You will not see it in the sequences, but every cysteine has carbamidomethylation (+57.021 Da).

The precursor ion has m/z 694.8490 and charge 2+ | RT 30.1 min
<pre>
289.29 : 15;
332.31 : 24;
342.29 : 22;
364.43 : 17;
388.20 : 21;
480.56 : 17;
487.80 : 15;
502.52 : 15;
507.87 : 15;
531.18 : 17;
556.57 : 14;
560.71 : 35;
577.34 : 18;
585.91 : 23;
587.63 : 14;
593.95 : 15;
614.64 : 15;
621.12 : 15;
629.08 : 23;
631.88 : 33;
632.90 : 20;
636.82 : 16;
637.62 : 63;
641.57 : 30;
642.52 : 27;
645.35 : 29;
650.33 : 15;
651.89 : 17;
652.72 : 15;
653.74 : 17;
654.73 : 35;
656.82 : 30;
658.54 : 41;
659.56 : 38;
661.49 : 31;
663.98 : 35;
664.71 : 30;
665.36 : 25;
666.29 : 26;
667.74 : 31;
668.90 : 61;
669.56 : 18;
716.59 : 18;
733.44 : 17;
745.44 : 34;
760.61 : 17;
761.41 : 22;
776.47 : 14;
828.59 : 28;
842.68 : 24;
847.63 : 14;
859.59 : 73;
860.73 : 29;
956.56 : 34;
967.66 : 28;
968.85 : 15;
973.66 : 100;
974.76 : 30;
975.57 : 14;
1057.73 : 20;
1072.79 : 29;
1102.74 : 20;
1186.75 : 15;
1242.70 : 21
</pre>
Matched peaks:
332.31 y3
859.59 y7
973.66 y8
1072.79 y9
1186.75 y10
637.62 y11 2+
716.59 b6
1057.73 b9
1242.70 b11
289.29 a3
388.20 a4
860.73 y7 M+1
974.76 y8 M+1
Candidate: DSNVNWNNLKGK - 99%
Mods: none | Molecular formula: C59H93N19O20 | Precursor mass error: -0.7 ppm | Measured neutral mass: 1387.683 Da | Order not fixed by the main ion series: N7-L9, K10-G11

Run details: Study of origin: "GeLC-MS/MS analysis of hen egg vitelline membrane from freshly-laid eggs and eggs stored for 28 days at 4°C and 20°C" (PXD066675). Sample: Gallus gallus. Freeze-dried vitelline membranes solubilised in SDS/β-mercaptoethanol, pooled, short SDS-PAGE concentration, in-gel trypsin digestion, C18 desalting; nanoLC (50 cm C18, 120 min gradient) on LTQ Orbitrap Velos Pro; XIC label-free quantification. Recorded for this sample: strain: Lohmann Tradition laying hens; material: egg vitelline membrane; time: 0 days (freshly laid); treatment: none (freshly laid). For digestion, trypsin was used. What were the spectra measured on? LTQ Orbitrap Velos. Fragment tolerance: 0.5 m/z.